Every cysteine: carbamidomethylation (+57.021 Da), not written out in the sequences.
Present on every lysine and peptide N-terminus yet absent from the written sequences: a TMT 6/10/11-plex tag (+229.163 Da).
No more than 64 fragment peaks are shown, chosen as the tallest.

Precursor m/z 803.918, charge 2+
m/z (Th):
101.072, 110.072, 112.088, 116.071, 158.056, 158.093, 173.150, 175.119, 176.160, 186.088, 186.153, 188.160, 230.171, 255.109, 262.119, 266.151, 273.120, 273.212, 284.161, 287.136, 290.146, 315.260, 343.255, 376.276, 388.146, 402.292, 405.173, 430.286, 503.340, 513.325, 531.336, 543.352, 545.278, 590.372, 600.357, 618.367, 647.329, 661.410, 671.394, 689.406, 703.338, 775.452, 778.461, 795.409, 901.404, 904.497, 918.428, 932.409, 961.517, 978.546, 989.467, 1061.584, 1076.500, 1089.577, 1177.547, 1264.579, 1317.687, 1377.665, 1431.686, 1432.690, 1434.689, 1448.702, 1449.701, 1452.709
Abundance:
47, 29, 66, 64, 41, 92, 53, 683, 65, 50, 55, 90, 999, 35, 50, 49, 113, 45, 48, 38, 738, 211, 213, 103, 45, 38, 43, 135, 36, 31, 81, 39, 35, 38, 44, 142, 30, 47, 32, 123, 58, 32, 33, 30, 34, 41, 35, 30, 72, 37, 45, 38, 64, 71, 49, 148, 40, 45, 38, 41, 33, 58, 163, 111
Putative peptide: LSTSANTGQIDDR
Reliability: confident, 99%
Alternative assignments: none in contention
Molecular formula: C62[13C]4H112N19[15N]O26
Monoisotopic mass: 1605.8161 Da
Source protein: Solute carrier family 41 member 3 (Slc41a3, Q921R8)
Protein positions: 124-136
Organism: Mus musculus
Ions assigned: {"101.072": "imm. Q", "112.088": "imm. R-NH3", "158.093": "y1-NH3", "175.119": "y1", "186.088": "int(AN)", "230.171": "cleaved tag", "273.120": "y2-NH3", "287.136": "int(ANT)", "290.146": "y2", "315.260": "a1", "343.255": "b1", "388.146": "y3-NH3", "402.292": "a2", "405.173": "y3", "430.286": "b2", "503.340": "a3", "513.325": "b3-H2O", "531.336": "b3", "590.372": "a4", "600.357": "b4-H2O", "618.367": "b4", "661.410": "a5", "671.394": "b5-H2O", "689.406": "b5", "703.338": "y6", "795.409": "parent-NH3^2", "901.404": "y8-NH3", "904.497": "b7", "918.428": "y8", "961.517": "b8", "989.467": "y9", "1061.584": "a9", "1076.500": "y10", "1089.577": "b9", "1177.547": "y11", "1264.579": "y12", "1317.687": "b11"}

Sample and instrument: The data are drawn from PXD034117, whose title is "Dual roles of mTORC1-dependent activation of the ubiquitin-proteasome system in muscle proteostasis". The sample comes from Mus musculus. Recorded for this sample: material: skeletal muscle. Proteins were cut into peptides with trypsin. These spectra were measured on Q Exactive HF.